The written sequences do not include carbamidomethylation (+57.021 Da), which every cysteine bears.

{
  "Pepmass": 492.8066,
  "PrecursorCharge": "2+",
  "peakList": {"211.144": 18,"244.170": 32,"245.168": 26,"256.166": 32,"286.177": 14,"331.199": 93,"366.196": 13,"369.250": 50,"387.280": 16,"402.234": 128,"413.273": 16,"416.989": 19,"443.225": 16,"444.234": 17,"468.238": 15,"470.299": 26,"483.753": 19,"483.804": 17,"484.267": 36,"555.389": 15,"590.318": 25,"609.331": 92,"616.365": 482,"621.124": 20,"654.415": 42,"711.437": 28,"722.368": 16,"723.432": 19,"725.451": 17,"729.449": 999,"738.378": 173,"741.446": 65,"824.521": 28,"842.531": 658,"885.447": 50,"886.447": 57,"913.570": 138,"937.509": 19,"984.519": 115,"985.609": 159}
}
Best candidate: AAILK(+86.04)ASPK, probability 90%
PTMs: hydroxyisobutyrylation on K5; Bonds covered: 7 of 8; Measured neutral mass: 983.599 Da
Matched peaks: {"729.449": "y6", "842.531": "y7", "616.365": "y5", "913.570": "y8", "402.234": "y4", "331.199": "y3", "741.446": "b7", "369.250": "b4", "654.415": "b6", "244.170": "y2", "256.166": "b3", "824.521": "y7-H2O", "711.437": "y6-H2O", "723.432": "b7-H2O", "483.804": "p-H2O 2+", "286.177": "internal K(+86.04)A"}

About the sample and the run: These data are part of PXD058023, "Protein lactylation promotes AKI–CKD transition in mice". Sample source (organism): Mus musculus. Conditions of this sample: material: kidney. Proteins were subjected to digestion with trypsin. The peptides were measured on timsTOF Pro. Fragments with a clear isotope pattern were recalculated as singly charged ions.